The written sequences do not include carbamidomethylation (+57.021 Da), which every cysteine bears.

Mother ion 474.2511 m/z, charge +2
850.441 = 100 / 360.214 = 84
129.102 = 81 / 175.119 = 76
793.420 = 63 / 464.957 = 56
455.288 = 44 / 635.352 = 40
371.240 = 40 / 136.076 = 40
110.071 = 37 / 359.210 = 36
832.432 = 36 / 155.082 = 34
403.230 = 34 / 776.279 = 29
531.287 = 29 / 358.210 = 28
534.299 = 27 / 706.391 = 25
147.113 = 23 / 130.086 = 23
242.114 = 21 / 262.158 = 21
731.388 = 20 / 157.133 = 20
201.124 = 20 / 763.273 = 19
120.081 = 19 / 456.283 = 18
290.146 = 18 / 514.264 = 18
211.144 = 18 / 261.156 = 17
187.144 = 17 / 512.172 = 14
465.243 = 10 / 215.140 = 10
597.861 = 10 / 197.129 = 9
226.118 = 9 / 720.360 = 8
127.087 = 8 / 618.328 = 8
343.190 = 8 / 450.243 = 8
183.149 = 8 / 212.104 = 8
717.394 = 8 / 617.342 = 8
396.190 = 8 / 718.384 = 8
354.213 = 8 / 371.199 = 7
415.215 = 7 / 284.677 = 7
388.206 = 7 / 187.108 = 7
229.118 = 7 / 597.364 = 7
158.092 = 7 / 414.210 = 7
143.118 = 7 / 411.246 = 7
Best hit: PGSATYPVR, probability 0.99
Monoisotopic mass: 946.4872 Da; Precursor error: +0.4 ppm; Explained intensity: 39%; Bonds covered: 7 of 8; Protein: Suppressor of cytokine signaling 6 (SOCS6, O14544); Residues: 478-486
Labelled peaks:
127.087	a2
136.076	immonium Y
155.082	b2
158.092	y1-NH3
175.119	y1
242.114	b3
354.213	y3-NH3
371.240	y3
388.206	y7-H2O 2+
396.190	b5-H2O
465.243	p-H2O 2+
534.299	y4
617.342	y5-H2O
618.328	y5-NH3
635.352	y5
706.391	y6
793.420	y7
832.432	y8-H2O
850.441	y8

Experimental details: Material from Homo sapiens was analysed. Fragmentation: HCD.